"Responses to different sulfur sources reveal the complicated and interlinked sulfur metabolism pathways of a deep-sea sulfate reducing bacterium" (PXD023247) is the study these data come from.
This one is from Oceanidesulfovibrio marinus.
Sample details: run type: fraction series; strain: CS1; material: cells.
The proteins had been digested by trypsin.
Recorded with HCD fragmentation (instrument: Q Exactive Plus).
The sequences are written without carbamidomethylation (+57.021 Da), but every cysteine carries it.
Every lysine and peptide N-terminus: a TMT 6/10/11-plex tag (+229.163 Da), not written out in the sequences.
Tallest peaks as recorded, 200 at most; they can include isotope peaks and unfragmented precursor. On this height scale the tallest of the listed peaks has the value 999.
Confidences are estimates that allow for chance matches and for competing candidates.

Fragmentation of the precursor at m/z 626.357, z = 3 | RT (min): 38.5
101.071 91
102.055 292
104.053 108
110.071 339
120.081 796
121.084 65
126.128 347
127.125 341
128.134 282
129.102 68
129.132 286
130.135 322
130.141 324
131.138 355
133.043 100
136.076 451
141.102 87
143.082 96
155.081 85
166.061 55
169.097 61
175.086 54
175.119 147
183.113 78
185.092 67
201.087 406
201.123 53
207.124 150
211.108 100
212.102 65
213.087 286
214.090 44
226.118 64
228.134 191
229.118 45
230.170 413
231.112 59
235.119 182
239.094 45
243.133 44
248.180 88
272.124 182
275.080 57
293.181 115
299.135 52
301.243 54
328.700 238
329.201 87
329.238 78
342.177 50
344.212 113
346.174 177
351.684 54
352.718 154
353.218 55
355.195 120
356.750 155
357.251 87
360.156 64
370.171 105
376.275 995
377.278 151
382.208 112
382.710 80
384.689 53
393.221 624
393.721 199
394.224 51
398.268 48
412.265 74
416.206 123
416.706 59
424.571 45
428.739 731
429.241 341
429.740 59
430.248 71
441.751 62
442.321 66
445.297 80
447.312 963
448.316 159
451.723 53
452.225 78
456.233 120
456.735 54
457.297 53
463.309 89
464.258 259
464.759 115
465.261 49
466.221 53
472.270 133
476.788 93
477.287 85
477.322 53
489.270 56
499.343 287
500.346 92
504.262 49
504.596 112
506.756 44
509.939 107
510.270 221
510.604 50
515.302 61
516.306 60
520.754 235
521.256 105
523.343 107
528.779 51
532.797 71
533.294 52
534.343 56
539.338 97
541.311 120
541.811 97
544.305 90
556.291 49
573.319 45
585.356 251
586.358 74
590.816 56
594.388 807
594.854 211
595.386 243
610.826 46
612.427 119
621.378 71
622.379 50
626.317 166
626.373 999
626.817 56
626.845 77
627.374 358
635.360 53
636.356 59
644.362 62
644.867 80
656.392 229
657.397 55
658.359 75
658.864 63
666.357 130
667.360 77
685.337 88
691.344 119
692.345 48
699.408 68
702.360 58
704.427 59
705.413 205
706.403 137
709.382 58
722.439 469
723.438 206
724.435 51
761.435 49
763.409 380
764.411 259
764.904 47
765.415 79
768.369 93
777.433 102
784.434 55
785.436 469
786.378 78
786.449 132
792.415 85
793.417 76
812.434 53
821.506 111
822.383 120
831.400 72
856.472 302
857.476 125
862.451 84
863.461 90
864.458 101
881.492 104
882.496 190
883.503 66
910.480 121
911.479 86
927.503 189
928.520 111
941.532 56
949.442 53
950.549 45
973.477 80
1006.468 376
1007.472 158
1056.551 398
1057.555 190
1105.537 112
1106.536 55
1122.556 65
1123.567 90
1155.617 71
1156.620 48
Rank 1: NQIAEAAEVQFAK 99%
Modifications: only the fixed ones
Theoretical neutral mass: 1876.0460 Da
Cleavages seen: 11 of 12
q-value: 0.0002
Observed mass: 1876.049 Da
Order taken from the database: Q10-F11
What each peak is: imm Q 101.07, imm E 102.06, imm F 120.08, imm F isotope 121.08, tag reporter 126.13, tag reporter 127.13, tag reporter 128.13, tag reporter 129.13, tag reporter 130.14, tag reporter 130.14, tag reporter 131.14, intact tag 230.17, AEA internal 272.12, b1 344.21, y1 376.28, y1 isotope 377.28, y2 447.31, y2 isotope 448.32, b2 472.27, b3 585.36, b3 isotope 586.36, b4 656.39, b4 isotope 657.40, y4-H2O 704.43, y4-NH3 705.41, y4 722.44, y4 isotope 723.44, y4 2nd isotope 724.44, b5 785.44, y5 821.51, b6 856.47, b6 isotope 857.48, b7-NH3 910.48, b7-NH3 isotope 911.48, b7 927.50, y6 950.55, b8 1056.55, b8 isotope 1057.56, b9 1155.62, b9 isotope 1156.62